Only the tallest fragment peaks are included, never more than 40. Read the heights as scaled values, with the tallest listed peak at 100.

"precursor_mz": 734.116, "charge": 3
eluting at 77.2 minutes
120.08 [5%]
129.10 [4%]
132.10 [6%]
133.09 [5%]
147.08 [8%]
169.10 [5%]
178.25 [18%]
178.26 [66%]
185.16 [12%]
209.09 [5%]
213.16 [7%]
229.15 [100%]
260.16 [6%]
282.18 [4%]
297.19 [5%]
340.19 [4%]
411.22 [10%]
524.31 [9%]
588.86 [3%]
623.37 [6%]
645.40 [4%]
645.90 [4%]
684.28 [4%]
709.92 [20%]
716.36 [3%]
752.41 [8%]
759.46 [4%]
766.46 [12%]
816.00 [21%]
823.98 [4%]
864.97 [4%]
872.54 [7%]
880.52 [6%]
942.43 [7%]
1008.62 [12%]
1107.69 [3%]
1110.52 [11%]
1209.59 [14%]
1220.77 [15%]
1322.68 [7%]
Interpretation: LVPAKVASKNVIPALELVEPI
ID confidence: 0.90
Chemical formula: C103H178N24O28
Theoretical neutral mass: 2199.3242 Da
Cleavages seen: 8 of 20
Protein: Prosaposin (PSAP, P07602)
Position in protein: 282-302
Organism: Homo sapiens
Measured neutral mass: 2199.326 Da
Peak identities: 132.10 -> y1 | 169.10 -> int(PA) | 185.16 -> a2 | 213.16 -> b2 | 229.15 -> y2 | 282.18 -> int(IPA) | 297.19 -> int(PAK) | 340.19 -> y3-18 | 411.22 -> int(PALE) | 524.31 -> int(PALEL) | 623.37 -> int(PALELV) | 816.00 -> b16^2 | 872.54 -> b17^2 | 1008.62 -> b10 | 1107.69 -> b11 | 1220.77 -> b12

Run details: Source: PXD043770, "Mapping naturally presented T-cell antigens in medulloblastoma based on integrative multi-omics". The biological source of the sample is Homo sapiens. Conditions of this sample: material: brain tumor tissue; clinical group: medulloblastoma; extract: HLA class II immunoprecipitation (Tü39 and L243). Digestion protocol: none (no protease). Mass spectrometer Orbitrap Fusion Lumos, fragmentation HCD.